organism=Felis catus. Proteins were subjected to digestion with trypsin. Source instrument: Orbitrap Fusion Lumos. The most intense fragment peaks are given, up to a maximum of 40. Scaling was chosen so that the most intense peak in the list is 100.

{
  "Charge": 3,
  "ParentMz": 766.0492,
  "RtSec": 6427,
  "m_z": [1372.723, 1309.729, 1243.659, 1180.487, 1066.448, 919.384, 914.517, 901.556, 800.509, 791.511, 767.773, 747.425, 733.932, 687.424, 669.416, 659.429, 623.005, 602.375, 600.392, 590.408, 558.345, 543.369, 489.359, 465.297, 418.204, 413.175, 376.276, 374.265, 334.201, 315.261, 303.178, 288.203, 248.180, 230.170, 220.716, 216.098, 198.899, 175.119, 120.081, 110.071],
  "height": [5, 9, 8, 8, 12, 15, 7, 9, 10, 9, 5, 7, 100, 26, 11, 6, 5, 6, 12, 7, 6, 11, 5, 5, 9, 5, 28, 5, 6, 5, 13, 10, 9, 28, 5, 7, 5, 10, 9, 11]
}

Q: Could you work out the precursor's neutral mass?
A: From (m/z − 1.00728) × 3 we get 2295.126 Da.

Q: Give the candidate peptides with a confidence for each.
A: (tmt)-TIVGSITNTNFGFC(cam)HDAGR
Match probability: 0.99

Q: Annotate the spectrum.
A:
110.071	H immonium
120.081	F immonium
175.119	y1
230.170	cleaved tag
303.178	y3
418.204	y4
543.369	b3
600.392	b4
659.429	a5
669.416	b5-H2O
687.424	b5
800.509	b6
901.556	b7
919.384	y8
1066.448	y9
1180.487	y10

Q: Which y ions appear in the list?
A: y1, y3, y4, y8, y9 and y10.